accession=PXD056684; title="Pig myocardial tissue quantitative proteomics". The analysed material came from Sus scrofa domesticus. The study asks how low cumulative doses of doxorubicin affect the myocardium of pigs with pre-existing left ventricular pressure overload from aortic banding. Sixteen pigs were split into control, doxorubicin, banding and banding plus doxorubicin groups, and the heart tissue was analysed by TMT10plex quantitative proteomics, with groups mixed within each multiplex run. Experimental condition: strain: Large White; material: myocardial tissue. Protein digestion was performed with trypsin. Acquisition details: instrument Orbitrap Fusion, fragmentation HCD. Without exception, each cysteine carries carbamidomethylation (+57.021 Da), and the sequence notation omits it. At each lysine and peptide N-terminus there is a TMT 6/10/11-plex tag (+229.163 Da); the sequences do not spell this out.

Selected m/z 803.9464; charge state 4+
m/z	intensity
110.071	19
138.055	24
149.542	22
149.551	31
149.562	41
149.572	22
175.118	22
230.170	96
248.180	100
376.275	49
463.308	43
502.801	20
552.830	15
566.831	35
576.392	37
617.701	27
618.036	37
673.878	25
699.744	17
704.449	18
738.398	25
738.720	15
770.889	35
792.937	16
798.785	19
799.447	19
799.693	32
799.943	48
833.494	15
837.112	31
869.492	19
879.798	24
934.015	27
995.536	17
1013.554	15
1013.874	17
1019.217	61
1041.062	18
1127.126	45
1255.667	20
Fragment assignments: {"376.275": "y1", "463.308": "y2", "576.392": "y3", "704.449": "y4", "833.494": "y5", "869.492": "y13++", "934.015": "y14++", "1041.062": "y16++", "502.801": "b5++", "566.831": "b6++", "673.878": "b8++", "738.398": "b9++", "837.112": "b18+++", "879.798": "b19+++", "799.447": "precursor-H2O++++", "799.693": "precursor-NH3++++", "110.071": "immonium H", "230.170": "cleaved tag", "799.943": "precursor-NH3++++ isotope"}
Rank 1: GKQTMQVDEHARPQTTLEQLSK (confidence 90%)
Formula: C129[13C]12H237N36[15N]3O43S; Calculated mass: 3211.7592 Da; Error: -0.8 ppm; Share of listed intensity explained: 49%; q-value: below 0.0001; Source protein: Acetyl-CoA acyltransferase 2 (ACAA2, A0A8D0NUH5); Residues: 213-234; Protein's organism: Sus scrofa; Observed mass: 3211.756 Da; Residues whose order the peaks leave open: G1-M5, V7-D8, H10-L17